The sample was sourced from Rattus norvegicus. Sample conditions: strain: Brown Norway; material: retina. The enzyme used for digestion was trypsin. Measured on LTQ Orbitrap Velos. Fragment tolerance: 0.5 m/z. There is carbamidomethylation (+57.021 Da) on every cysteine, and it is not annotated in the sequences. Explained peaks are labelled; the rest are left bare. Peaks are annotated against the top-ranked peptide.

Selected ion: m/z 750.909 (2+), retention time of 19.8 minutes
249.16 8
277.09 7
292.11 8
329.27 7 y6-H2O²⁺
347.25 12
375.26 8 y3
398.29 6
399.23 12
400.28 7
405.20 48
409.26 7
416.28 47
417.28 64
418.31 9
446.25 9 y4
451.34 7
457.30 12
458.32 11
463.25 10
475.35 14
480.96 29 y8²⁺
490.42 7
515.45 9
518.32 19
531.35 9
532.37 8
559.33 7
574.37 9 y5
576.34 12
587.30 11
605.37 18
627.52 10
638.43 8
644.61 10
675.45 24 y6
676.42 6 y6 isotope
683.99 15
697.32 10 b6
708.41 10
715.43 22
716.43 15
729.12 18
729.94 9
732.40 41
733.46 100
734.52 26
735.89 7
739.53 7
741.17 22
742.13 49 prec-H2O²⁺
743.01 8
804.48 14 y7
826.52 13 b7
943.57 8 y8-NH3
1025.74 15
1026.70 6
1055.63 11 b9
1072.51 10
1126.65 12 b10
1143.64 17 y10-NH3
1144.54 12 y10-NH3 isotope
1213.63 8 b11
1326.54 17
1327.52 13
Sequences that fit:
1. LVQAERETQASLR	near certain
Modifications: none; Formula: C62H109N21O22; Calculated monoisotopic mass: 1499.8056 Da; Share of listed intensity explained: 24%; Order taken from the database: L1-E5, L12-R13